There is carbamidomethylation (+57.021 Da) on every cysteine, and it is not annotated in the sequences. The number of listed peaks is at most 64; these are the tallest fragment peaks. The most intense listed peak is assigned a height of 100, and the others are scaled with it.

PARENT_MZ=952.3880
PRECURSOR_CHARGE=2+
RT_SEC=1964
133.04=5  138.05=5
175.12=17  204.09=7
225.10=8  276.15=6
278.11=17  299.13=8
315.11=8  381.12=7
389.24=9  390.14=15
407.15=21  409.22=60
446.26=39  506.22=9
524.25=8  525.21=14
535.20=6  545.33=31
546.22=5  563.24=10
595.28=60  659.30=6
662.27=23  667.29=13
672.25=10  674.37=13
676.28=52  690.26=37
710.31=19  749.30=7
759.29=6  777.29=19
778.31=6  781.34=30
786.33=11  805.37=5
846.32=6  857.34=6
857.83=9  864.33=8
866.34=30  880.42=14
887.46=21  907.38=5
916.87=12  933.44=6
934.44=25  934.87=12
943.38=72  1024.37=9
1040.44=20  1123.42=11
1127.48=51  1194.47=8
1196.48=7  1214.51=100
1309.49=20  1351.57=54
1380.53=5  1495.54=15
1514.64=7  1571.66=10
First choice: ATCGYHSSCVADADSFR
Match probability: 99%
Modifications: only the fixed ones | Molecular formula: C77H114N24O29S2 | Calculated mass: 1902.7625 Da | Intensity explained: 75% | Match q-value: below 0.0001 | Observed mass: 1902.761 Da
Annotated peaks: y(1) = 175.12; y(3) = 409.22; y(4) = 524.25; y(5) = 595.28; y(6) = 710.31; y(7) = 781.34; y(8) = 880.42; y(9) = 1040.44; y(10) = 1127.48; y(11) = 1214.51; y(12) = 1351.57; y(12)(2+) = 676.28; y(13) = 1514.64; y(14) = 1571.66; y(14)(2+) = 786.33; y(15)(2+) = 866.34; y(16)(2+) = 916.87; b(4) = 390.14; b(6) = 690.26; b(7) = 777.29; b(8) = 864.33; b(10) = 1123.42; b(11) = 1194.47; b(12) = 1309.49; b(13) = 1380.53; b(14) = 1495.54; y(12)-H2O(2+) = 667.29; y(13)-NH3(2+) = 749.30; y(15)-H2O(2+) = 857.34; y(15)-NH3(2+) = 857.83; b(3)-H2O = 315.11; b(5)-H2O = 535.20; b(6)-H2O = 672.25; b(7)-H2O = 759.29; b(8)-H2O = 846.32; a(6) = 662.27; p-H2O(2+) = 943.38; int HS = 225.10; int CGY = 381.12; imm. C(cam) = 133.04

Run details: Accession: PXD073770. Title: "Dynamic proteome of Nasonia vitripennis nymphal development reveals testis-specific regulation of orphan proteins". Source species: Nasonia vitripennis. Digestion protease: trypsin. Run on Q Exactive HF.